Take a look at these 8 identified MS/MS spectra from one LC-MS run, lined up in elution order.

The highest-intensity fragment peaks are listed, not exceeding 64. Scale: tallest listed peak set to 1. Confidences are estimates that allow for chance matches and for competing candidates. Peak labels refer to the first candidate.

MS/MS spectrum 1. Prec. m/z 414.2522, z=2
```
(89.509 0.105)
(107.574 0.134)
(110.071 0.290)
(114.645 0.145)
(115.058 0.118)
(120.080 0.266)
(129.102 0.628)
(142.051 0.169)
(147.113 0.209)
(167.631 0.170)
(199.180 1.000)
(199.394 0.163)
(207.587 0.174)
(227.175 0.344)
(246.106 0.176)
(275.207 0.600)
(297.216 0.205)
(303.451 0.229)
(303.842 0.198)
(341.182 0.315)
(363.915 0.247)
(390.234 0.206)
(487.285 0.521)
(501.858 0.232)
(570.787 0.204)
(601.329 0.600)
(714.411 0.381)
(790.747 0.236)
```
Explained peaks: {"y1+": 147.113, "y2+": 275.207, "y3+": 390.234, "y4+": 487.285, "y5+": 601.329, "y6+": 714.411, "b2+": 227.175, "y1-H2O+": 129.102, "a2+": 199.180, "int(PDK)": 341.182}
Proposed peptides:
- ILNPDKK	confident
Species: Flavobacterium johnsoniae
Observed mass: 826.490 Da

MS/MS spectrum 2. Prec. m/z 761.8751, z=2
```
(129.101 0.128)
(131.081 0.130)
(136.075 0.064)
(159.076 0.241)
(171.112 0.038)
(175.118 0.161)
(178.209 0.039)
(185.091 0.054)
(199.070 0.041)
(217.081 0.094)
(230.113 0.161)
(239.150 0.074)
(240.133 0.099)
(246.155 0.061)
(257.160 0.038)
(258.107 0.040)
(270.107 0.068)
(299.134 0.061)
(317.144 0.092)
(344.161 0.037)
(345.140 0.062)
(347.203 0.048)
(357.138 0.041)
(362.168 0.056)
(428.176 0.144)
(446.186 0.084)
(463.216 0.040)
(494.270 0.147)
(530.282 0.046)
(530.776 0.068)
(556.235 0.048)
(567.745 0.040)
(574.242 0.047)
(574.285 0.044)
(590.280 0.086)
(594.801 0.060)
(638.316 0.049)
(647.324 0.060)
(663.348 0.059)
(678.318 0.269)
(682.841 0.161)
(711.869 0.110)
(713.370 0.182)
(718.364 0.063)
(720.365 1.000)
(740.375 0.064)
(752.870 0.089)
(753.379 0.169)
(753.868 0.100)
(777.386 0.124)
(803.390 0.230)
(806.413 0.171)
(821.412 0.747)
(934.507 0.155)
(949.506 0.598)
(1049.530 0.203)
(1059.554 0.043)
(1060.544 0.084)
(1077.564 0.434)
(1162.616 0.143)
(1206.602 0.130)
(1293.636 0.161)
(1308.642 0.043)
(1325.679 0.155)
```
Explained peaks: {"y1+": 175.118, "y2+": 246.155, "y3+": 347.203, "y4+": 494.270, "y6+": 720.365, "y7+": 821.412, "y8+": 949.506, "y9+": 1077.564, "y10+": 1206.602, "y11+": 1293.636, "y11++": 647.324, "y12++": 682.841, "y13++": 718.364, "b2+": 159.076, "b3+": 230.113, "b4+": 317.144, "b5+": 446.186, "b6+": 574.242, "b8+": 803.390, "y9-H2O+": 1059.554, "y9-NH3+": 1060.544, "y9-H2O++": 530.282, "y9-NH3++": 530.776, "y10-H2O++": 594.801, "y11-H2O++": 638.316, "b4-H2O+": 299.134, "b5-H2O+": 428.176, "b6-H2O+": 556.235, "a2+": 131.081, "precursor-H2O++": 752.870, "int(SE-H2O)": 199.070, "int(SE)": 217.081, "int(QK)": 257.160, "int(EQ)": 258.107, "int(SEQ)": 345.140}
Proposed peptides:
- SAASEQKTPEFTAR	confident
Species: Flavobacterium johnsoniae
Observed mass: 1521.736 Da
Apparently also in the isolation window: TPYLDKKPNYER/2 at m/z 762.39, with b3+ 362.168, b5+ 590.280, y5+ 678.318, y6+ 806.413, y7+ 934.507, y8+ 1049.530, y9+ 1162.616, y10+ 1325.679

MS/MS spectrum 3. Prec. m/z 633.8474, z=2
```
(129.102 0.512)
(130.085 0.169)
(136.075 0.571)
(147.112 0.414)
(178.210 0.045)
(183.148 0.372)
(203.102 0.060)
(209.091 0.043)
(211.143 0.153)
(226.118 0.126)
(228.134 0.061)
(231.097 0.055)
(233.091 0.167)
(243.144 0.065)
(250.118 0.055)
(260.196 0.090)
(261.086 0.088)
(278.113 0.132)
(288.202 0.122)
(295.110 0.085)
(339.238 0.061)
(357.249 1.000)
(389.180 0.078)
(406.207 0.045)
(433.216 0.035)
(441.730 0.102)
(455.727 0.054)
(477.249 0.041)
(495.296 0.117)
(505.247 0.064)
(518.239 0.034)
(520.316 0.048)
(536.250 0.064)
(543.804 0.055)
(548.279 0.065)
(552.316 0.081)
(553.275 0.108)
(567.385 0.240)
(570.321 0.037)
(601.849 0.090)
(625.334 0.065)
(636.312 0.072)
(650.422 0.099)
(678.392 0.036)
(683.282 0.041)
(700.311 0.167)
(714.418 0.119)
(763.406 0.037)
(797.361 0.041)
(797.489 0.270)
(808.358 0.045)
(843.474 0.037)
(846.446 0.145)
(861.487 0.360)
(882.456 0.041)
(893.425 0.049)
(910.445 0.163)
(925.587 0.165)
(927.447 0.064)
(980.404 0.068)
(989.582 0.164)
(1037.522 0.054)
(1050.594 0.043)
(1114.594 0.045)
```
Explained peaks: {"y1+": 147.112, "y2+": 260.196, "y3+": 357.249, "y5+": 567.385, "y6+": 714.418, "y7+": 861.487, "y8+": 989.582, "y8++": 495.296, "y9++": 552.316, "b2+": 278.113, "b3+": 406.207, "b4+": 553.275, "b5+": 700.311, "b6+": 797.361, "b7+": 910.445, "b7++": 455.727, "y1-H2O+": 129.102, "y1-NH3+": 130.085, "y3-H2O+": 339.238, "y6-CH4SO+": 650.422, "y7-CH4SO+": 797.489, "y8-CH4SO+": 925.587, "y9-CH4SO++": 520.316, "y9-NH3++": 543.804, "b2-NH3+": 261.086, "b3-NH3+": 389.180, "b4-NH3+": 536.250, "b5-CH4SO+": 636.312, "b5-NH3+": 683.282, "b7-CH4SO+": 846.446, "b7-NH3+": 893.425, "a2+": 250.118, "a7+": 882.456, "precursor-CH4SO++": 601.849, "precursor-NH3++": 625.334, "int(PI-CO)": 183.148, "int(PI)": 211.143, "int(NK)": 243.144, "int(FM(ox))": 295.110, "int(FM(ox)PI)": 505.247, "immonium Y": 136.075}
Proposed peptides:
- YNKFM(ox)PIPIK	confident
Species: Flavobacterium johnsoniae
Observed mass: 1265.680 Da

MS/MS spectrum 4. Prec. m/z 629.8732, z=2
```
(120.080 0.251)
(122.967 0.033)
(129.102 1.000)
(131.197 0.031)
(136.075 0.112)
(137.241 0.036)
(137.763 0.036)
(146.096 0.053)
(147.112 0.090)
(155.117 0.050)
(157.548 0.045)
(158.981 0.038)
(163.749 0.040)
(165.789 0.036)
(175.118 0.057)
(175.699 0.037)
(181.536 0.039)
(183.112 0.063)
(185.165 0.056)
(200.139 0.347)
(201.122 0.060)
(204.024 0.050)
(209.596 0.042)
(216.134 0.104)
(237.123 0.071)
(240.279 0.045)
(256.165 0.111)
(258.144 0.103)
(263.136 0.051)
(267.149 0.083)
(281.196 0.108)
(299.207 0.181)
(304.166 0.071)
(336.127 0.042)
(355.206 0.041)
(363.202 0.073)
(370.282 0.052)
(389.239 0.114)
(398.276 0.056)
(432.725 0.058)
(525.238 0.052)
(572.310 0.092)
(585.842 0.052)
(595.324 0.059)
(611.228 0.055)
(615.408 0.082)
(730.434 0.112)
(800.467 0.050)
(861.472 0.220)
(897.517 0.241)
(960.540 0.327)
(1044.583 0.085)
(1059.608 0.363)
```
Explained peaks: {"y1+": 147.112, "y3+": 389.239, "y5+": 615.408, "y6+": 730.434, "y7+": 861.472, "y8+": 960.540, "y9+": 1059.608, "b2+": 200.139, "b3+": 299.207, "b4+": 398.276, "y1-H2O+": 129.102, "y2-H2O+": 258.144, "y10-NH3++": 585.842, "b2-NH3+": 183.112, "b3-H2O+": 281.196, "a4+": 370.282}
Proposed peptides:
- AKVVMDLLIEK	confident
Species: Flavobacterium johnsoniae
Observed mass: 1257.732 Da

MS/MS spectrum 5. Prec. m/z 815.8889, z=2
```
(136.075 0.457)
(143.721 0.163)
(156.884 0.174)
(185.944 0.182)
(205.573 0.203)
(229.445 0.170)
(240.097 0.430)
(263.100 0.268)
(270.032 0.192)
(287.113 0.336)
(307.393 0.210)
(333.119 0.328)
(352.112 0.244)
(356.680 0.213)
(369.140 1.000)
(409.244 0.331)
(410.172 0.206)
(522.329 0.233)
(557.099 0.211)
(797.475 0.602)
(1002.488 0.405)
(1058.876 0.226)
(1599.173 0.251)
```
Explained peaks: {"y8+": 1002.488, "b2+": 240.097, "b3+": 369.140, "b3-NH3+": 352.112, "immonium Y": 136.075}
Proposed peptides:
- (pyro)-QQEFLTAYYDKNK	probable
Species: Flavobacterium johnsoniae
Observed mass: 1629.763 Da

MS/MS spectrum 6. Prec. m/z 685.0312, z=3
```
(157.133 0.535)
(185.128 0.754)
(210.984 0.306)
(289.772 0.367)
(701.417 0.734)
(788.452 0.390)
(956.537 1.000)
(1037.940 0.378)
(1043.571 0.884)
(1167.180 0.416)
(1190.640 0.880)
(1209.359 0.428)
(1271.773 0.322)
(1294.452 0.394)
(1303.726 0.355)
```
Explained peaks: {"y6+": 701.417, "y7+": 788.452, "y9+": 956.537, "y10+": 1043.571, "y11+": 1190.640, "y12+": 1303.726, "b2+": 185.128, "a2+": 157.133}
Proposed peptides:
- IASDISYLFSPASPTKVEK	probable
Species: Flavobacterium johnsoniae
Observed mass: 2052.072 Da

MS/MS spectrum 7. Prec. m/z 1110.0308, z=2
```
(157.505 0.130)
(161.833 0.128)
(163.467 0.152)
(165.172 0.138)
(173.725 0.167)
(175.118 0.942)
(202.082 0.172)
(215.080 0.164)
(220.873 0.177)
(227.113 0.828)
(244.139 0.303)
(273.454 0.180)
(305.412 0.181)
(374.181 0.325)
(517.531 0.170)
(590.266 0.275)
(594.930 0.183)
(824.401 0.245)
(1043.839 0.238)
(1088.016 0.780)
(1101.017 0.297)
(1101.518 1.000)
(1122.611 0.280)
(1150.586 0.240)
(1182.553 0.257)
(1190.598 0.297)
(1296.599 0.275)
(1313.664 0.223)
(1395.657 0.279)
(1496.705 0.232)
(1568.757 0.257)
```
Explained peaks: {"y1+": 175.118, "y4+": 590.266, "y9+": 1182.553, "y10+": 1296.599, "y11+": 1395.657, "y12+": 1496.705, "b2+": 244.139, "b7+": 824.401, "b10+": 1150.586, "b11+": 1313.664, "b2-NH3+": 227.113, "b3-NH3+": 374.181, "precursor-H2O++": 1101.017, "precursor-NH3++": 1101.518}
Proposed peptides:
- SRFFNATVNLYNTTWNDR	confident
Species: Flavobacterium johnsoniae
Observed mass: 2218.047 Da

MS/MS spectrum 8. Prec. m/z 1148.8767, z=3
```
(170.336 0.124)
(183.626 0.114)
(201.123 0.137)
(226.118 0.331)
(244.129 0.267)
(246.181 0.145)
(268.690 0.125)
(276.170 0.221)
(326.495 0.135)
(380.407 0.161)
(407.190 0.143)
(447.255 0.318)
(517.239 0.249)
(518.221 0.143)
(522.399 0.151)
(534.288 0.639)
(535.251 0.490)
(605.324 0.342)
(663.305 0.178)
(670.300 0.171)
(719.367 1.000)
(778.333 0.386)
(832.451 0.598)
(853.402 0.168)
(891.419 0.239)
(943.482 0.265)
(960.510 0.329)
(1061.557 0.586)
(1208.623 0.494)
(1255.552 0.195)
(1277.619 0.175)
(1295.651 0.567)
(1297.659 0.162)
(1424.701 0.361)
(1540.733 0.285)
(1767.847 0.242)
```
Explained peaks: {"y2+": 246.181, "y5+": 447.255, "y6+": 534.288, "y7+": 605.324, "y8+": 719.367, "y9+": 832.451, "y10+": 960.510, "y11+": 1061.557, "y12+": 1208.623, "y13+": 1295.651, "y14+": 1424.701, "y17+": 1767.847, "b3+": 407.190, "b4+": 535.251, "b5+": 663.305, "b6+": 778.333, "b7+": 891.419, "b10+": 1255.552, "y10-NH3+": 943.482, "b4-H2O+": 517.239, "b4-NH3+": 518.221, "int(DK)": 244.129, "int(FK)": 276.170}
Proposed peptides:
- YDKQQDIYNSFFKDLDESFTQLNASGGSVK	confident
Species: Flavobacterium johnsoniae
Observed mass: 3443.608 Da

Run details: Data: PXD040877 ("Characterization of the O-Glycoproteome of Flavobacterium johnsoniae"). The biological source of the sample is Flavobacterium johnsoniae UW101. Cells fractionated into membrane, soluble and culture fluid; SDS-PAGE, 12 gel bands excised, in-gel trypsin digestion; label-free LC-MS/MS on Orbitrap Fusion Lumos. Sample conditions: strain: UW101; extract: SDS-PAGE gel bands, trypsin digest. enzyme=trypsin. Source instrument: Orbitrap Fusion Lumos.